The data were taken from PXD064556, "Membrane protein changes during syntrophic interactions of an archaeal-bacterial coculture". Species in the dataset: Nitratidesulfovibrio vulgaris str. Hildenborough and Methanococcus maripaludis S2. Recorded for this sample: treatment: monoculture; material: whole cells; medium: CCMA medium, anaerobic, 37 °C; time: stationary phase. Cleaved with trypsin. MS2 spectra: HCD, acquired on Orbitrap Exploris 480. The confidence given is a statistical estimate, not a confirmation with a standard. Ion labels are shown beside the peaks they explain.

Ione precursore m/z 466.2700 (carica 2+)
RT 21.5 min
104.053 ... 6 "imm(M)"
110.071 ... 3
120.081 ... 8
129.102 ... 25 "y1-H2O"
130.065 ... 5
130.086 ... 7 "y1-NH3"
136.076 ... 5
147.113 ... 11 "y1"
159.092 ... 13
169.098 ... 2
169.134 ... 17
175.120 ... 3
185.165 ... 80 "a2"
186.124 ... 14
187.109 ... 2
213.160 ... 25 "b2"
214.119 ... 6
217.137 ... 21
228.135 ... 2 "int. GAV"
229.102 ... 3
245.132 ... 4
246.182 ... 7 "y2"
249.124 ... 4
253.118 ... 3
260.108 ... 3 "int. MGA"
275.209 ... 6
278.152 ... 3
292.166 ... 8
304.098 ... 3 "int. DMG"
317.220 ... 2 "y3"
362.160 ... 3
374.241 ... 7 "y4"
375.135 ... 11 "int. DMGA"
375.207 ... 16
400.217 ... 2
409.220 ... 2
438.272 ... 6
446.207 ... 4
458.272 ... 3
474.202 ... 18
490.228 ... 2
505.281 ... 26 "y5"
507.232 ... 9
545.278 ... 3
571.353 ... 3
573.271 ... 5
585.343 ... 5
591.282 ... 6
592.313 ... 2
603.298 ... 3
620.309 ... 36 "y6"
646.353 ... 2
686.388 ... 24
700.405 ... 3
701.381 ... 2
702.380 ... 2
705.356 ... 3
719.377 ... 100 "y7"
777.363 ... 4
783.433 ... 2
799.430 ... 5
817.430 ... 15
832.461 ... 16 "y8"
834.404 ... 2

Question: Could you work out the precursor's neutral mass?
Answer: Evaluating 2 × (m/z − 1.00728) gives 930.525 Da.

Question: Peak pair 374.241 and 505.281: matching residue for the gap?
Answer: The interval measures 131.040 and matches methionine (M), residue mass 131.040.

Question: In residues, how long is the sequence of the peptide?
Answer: 9 amino acid residues.

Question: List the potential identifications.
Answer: VIVDMGAVK - 0.99

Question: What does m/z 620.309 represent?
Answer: The signal at m/z 620.309 corresponds to y6, namely the last 6 residues (DMGAVK), charge 1+.